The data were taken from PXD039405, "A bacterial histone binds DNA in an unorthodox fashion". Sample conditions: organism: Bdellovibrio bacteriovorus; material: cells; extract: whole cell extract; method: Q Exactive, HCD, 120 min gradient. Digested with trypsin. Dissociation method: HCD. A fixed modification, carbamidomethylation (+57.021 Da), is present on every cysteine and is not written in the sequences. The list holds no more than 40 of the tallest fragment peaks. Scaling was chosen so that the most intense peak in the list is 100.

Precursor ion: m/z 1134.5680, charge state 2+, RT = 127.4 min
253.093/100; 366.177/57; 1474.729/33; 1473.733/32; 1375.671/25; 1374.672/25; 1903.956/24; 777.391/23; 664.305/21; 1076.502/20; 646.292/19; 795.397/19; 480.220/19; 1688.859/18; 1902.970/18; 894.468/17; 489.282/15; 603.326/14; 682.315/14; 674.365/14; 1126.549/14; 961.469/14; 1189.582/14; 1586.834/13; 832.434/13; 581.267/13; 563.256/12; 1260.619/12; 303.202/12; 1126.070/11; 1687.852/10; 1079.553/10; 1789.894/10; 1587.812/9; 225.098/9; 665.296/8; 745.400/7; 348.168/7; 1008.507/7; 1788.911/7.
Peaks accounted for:
- y(3), 303.202
- y(4), 489.282
- y(5), 603.326
- y(6), 674.365
- y(7), 745.400
- y(8), 832.434
- y(9), 961.469
- y(10), 1076.502
- y(11), 1189.582
- y(12), 1260.619
- y(13), 1374.672
- y(14), 1473.733
- y(15), 1586.834
- y(16), 1687.852
- y(17), 1788.911
- y(18), 1902.970
- b(2), 253.093
- b(3), 366.177
- b(4), 480.220
- b(5), 581.267
- b(6), 682.315
- b(7), 795.397
- b(8), 894.468
- b(9), 1008.507
- b(10), 1079.553
- b(3)-H2O, 348.168
- b(5)-H2O, 563.256
- b(6)-H2O, 664.305
- b(6)-NH3, 665.296
- b(7)-H2O, 777.391
- a(2), 225.098
- y(13)+i, 1375.671
- y(14)+i, 1474.729
- y(16)+i, 1688.859
Proposed sequence: DHINTTIVNAIDESAANWGVK, probability 99%
Modifications: none
Elemental formula: C98H154N28O34
Matched intensity: 88%
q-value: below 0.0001
Organism: Bdellovibrio bacteriovorus
Order not shown by the fragments: D1-H2, G19-K21